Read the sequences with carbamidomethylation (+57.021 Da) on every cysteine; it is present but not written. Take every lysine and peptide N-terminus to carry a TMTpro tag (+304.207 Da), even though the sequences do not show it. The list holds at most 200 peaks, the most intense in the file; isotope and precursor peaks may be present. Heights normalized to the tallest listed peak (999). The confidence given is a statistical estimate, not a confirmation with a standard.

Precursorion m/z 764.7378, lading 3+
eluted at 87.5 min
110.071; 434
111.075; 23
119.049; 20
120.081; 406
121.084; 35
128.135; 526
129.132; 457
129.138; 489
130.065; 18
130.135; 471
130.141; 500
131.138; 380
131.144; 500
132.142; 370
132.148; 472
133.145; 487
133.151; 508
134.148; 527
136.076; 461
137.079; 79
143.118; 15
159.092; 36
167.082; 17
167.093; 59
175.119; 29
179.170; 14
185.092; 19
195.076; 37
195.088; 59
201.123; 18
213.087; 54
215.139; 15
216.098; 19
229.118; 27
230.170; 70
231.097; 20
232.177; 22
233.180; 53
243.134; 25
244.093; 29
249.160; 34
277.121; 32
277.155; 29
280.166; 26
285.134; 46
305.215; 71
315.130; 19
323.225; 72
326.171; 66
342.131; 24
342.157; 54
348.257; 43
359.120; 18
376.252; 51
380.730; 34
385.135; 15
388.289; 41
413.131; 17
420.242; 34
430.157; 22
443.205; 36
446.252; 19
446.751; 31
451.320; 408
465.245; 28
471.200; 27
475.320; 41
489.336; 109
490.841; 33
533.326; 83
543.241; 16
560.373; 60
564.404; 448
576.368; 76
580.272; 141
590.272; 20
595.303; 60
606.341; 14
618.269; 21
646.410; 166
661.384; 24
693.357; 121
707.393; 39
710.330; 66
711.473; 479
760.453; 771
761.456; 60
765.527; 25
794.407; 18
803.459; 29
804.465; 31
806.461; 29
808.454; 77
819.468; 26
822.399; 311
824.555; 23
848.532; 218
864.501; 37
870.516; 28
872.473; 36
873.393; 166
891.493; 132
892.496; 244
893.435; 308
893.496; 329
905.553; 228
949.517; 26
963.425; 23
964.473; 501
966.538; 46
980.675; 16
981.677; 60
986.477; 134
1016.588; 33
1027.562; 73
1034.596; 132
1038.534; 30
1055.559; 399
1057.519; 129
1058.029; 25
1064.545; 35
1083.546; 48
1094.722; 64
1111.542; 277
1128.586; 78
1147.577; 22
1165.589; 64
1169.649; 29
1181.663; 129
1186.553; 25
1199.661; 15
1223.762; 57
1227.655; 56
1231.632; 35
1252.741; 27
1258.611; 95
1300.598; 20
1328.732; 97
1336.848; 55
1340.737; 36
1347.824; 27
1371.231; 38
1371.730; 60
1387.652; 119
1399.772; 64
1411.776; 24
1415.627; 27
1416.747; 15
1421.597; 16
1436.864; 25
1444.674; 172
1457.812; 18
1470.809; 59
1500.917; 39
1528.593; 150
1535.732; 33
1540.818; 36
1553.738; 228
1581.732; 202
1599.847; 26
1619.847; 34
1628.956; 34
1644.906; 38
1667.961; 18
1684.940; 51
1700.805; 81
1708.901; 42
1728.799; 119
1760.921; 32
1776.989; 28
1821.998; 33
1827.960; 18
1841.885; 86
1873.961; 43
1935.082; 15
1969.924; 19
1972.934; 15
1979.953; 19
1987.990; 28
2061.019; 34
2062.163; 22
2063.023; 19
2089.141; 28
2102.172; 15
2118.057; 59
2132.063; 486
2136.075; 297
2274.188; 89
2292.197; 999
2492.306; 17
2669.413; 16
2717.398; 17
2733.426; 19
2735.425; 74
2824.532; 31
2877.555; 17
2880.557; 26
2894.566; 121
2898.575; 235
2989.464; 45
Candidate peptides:
#1 CDLEAAFFEGHFLK - 99%
Modified residues: only the fixed ones
Chemical formula: C94[13C]14H160N20[15N]4O28S
Calculated monoisotopic mass: 2291.1906 Da
Share of listed intensity explained: 59%
Backbone bonds with an ion: 13 of 13
Species: Rattus norvegicus
Matched peaks: 110.071 -> immonium H, 111.075 -> immonium H isotope, 120.081 -> immonium F, 121.084 -> immonium F isotope, 128.135 -> reporter, 129.132 -> reporter, 129.138 -> reporter, 130.135 -> reporter, 130.141 -> reporter, 131.138 -> reporter, 131.144 -> reporter, 132.142 -> reporter, 132.148 -> reporter, 133.145 -> reporter, 133.151 -> reporter, 134.148 -> reporter, 305.215 -> tag ion, 342.157 -> internal GHF, 451.320 -> y1, 465.245 -> b1, 471.200 -> internal FEGH, 564.404 -> y2, 580.272 -> b2, 693.357 -> b3, 711.473 -> y3, 794.407 -> a4, 822.399 -> b4, 848.532 -> y4, 893.435 -> b5, 905.553 -> y5, 964.473 -> b6, 1016.588 -> y6-H2O, 1034.596 -> y6, 1083.546 -> a7, 1111.542 -> b7, 1181.663 -> y7, 1258.611 -> b8, 1328.732 -> y8, 1387.652 -> b9, 1399.772 -> y9, 1444.674 -> b10, 1470.809 -> y10, 1553.738 -> a11, 1581.732 -> b11, 1599.847 -> y11, 1700.805 -> a12, 1728.799 -> b12, 1827.960 -> y13, 1841.885 -> b13, 2292.197 -> precursor
Likely also present: GITWGEDTLM(ox)EYLENPKK/4 at m/z 763.92, with 475.320 -> b2, 576.368 -> b3, 819.468 -> b5, 980.675 -> y3, 1094.722 -> y4, 1223.762 -> y5, 1336.848 -> y6, 1628.956 -> y8

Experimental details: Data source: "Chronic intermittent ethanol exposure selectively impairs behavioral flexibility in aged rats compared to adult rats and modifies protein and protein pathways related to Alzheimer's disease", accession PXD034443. The sample was prepared from Rattus norvegicus. Sample details: material: hippocampus; time: aged (70 weeks old at start); tmt mix: ethanol gavage and water gavage rats; fraction: 4. Peptides were generated by digestion with trypsin. Tandem mass spectra were obtained on Q Exactive HF.